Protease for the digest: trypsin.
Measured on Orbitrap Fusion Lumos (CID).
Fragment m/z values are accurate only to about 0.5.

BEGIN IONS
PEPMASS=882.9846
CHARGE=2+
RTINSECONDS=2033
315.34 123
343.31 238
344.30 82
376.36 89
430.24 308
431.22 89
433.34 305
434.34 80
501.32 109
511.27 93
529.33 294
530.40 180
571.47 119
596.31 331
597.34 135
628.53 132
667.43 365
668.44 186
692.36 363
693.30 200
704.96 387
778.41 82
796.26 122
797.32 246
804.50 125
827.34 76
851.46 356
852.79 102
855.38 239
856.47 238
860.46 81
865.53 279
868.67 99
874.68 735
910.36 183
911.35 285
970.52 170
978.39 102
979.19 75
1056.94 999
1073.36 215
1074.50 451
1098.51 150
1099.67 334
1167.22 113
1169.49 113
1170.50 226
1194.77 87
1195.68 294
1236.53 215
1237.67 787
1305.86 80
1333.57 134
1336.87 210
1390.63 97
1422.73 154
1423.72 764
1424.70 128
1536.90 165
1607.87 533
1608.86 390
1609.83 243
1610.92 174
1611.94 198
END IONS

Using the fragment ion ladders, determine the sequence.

The 2+ precursor ion, m/z 882.9846, has neutral mass 1763.955 Da.

For the y series, read from the C-terminus and start from water plus a proton (19.018):
y1 376.36: +357.34 = K(+229.16)
y2 433.34: +56.98 = G
y3 596.31: +162.97 = Y
y4 667.43: +71.12 = A
y5 796.26: +128.83 = E
y6 910.36: +114.10 = N
y8 1236.53: +326.17 = tentatively Y + Y
y? 1422.73: +186.20 = perhaps W, or A + D, or E + G, or S + V (order unknown)
MH+ minus the last y ion: 342.23 = L/I with the terminal +229.16

b ladder as read from the N-terminus, with a proton (1.007) as the base:
b1 343.31: +342.30 = L/I with the terminal +229.16
b2 430.24: +86.93 = S
b3 529.33: +99.09 = V
b4 692.36: +163.03 = Y
b5 855.38: +163.02 = Y
b7 1098.51: +243.13 = perhaps D + Q, or E + N, or G + W, or R + S (order unknown)
b8 1169.49: +70.98 = A
From the last b ion up to MH+ less water: 577.46 = a gap of unknown composition

The sequence assigned to this spectrum is (tmt)-ISVYYNEAYGK(tmt), and its computed mass is 1763.950 Da. These steps cannot tell L from I.

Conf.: 0.99
Marked peaks: {"667.43": "y4+", "692.36": "b4+", "596.31": "y3+", "430.24": "b2+", "433.34": "y2+", "529.33": "b3+", "855.38": "b5+", "343.31": "b1+", "1236.53": "y8+", "693.30": "b4+ isotope", "910.36": "y6+", "1422.73": "y10+", "1098.51": "b7+", "597.34": "y3+ isotope", "315.34": "a1+", "796.26": "y5+", "1169.49": "b8+", "501.32": "a3+", "511.27": "b3-H2O+", "376.36": "y1+", "431.22": "b2+ isotope", "778.41": "y5-H2O+", "434.34": "y2+ isotope", "827.34": "a5+"}